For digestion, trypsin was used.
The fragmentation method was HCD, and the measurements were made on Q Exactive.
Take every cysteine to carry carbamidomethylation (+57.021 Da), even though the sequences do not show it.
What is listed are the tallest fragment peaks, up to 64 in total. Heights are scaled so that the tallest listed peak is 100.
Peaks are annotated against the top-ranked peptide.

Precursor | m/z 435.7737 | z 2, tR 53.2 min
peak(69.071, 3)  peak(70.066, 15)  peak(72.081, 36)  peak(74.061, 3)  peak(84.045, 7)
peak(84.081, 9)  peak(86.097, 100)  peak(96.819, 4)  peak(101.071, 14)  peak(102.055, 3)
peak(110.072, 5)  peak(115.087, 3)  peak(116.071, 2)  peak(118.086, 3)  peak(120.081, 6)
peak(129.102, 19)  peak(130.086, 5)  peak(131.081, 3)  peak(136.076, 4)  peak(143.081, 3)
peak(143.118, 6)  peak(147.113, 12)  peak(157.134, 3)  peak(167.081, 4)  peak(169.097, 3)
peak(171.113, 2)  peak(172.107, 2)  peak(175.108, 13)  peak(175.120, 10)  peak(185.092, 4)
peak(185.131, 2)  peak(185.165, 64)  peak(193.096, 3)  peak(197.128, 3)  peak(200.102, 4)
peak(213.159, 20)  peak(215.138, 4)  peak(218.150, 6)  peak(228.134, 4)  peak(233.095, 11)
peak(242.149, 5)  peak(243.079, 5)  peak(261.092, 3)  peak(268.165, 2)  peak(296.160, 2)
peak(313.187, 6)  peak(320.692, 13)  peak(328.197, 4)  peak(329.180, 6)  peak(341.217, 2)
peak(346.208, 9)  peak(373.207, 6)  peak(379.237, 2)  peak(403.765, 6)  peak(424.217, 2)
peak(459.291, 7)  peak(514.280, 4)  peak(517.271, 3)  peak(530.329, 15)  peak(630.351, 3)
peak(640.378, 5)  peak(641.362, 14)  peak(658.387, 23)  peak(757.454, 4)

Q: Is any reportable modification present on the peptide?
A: No, nothing to report.

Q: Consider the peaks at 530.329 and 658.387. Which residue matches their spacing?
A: The two peaks differ by 128.058; this matches glutamine (Q), residue mass 128.059.

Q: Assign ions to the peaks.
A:
72.081: imm V
84.045: imm Q-NH3
84.081: imm K-NH3
86.097: imm L/I
101.071: imm Q
129.102: y1-H2O
130.086: y1-NH3
147.113: y1
172.107: int QA-CO
185.165: a2
200.102: int QA
213.159: b2
218.150: y2
228.134: int VQ
242.149: int IQ
313.187: int QAI
328.197: y3-H2O
329.180: y3-NH3
341.217: b3
346.208: y3
459.291: y4
530.329: y5
641.362: y6-NH3
658.387: y6
757.454: y7

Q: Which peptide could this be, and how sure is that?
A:
1) IVQAIQAK - secure

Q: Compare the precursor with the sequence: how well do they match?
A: Computed m/z 435.7740, giving -0.7 ppm error.

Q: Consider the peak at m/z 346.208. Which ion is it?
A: m/z 346.208: y3, the last 3 residues (QAK), charge 1+.

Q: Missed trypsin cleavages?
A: It has none.